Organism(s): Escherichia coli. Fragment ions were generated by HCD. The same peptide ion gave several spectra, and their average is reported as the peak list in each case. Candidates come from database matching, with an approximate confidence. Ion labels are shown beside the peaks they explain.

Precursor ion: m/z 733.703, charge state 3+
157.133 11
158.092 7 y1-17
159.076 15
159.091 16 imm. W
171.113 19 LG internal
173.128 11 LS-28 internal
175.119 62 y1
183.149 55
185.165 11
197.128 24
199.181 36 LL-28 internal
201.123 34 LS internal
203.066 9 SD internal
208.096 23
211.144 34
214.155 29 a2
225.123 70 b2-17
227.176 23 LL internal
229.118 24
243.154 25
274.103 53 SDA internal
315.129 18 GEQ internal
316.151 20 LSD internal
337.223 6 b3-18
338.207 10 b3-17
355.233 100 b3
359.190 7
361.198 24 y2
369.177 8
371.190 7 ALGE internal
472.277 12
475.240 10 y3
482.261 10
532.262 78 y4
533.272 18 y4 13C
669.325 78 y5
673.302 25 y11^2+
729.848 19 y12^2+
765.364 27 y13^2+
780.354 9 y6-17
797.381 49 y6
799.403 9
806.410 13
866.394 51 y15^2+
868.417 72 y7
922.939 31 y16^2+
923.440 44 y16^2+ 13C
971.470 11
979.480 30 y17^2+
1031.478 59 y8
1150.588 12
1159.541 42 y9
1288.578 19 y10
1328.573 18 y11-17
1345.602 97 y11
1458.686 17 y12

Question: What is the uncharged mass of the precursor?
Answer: Evaluating 3 × (m/z − 1.00728) gives 2198.087 Da.

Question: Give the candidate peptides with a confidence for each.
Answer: LQLLSDALGEQYAQHGNWR (very strong)

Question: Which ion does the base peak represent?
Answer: The peak at m/z 355.233 is assigned to b3, which represents the first 3 residues (LQL), charge 1+.